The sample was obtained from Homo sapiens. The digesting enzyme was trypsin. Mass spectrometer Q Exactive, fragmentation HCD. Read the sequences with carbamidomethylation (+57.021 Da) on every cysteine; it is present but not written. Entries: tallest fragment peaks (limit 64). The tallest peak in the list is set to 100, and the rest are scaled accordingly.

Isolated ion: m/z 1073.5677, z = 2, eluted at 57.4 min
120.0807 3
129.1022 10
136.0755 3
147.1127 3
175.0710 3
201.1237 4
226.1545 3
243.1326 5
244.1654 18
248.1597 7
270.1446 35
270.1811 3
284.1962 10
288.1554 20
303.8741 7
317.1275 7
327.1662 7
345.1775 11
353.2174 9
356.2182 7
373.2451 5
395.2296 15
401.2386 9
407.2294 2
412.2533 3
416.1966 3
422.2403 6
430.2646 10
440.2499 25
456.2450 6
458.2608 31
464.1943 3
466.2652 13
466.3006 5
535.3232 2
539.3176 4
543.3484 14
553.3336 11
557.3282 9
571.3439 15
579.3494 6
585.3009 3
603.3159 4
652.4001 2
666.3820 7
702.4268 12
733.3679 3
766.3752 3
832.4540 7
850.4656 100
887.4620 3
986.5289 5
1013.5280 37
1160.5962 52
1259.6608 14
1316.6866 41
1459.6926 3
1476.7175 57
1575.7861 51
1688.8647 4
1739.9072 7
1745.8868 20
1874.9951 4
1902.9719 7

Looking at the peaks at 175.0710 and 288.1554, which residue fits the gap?
Gap: 113.0844 | Match: leucine or isoleucine (L/I) | Residue mass: 113.0841

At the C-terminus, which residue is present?
Lysine [K].

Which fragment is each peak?
120.0807 → imm. F
129.1022 → y1-H2O
136.0755 → imm. Y
147.1127 → y1
175.0710 → b2
201.1237 → internal-SL
248.1597 → y2
270.1446 → b3-H2O
270.1811 → internal-GIV
284.1962 → internal-LIG
288.1554 → b3
317.1275 → internal-VCG
373.2451 → a4
395.2296 → y3
401.2386 → b4
416.1966 → internal-VCGV
430.2646 → a5
440.2499 → b5-H2O
456.2450 → internal-PSSLA
458.2608 → b5
464.1943 → internal-CGVF
466.2652 → y4
543.3484 → a6
553.3336 → b6-H2O
571.3439 → b6
579.3494 → y5
603.3159 → internal-PSSLAF
652.4001 → b7-H2O
666.3820 → y6
832.4540 → y8-H2O
850.4656 → y8
887.4620 → b9
986.5289 → b10
1013.5280 → y9
1160.5962 → y10
1259.6608 → y11
1316.6866 → y12
1459.6926 → y13-NH3
1476.7175 → y13
1575.7861 → y14
1688.8647 → y15
1745.8868 → y16

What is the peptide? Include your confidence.
#1 SSLIGIVCGVFYPSSLAFTK	99%

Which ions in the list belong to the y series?
y1, y2, y3, y4, y5, y6, y8, y9, y10, y11, y12, y13, y14, y15 and y16.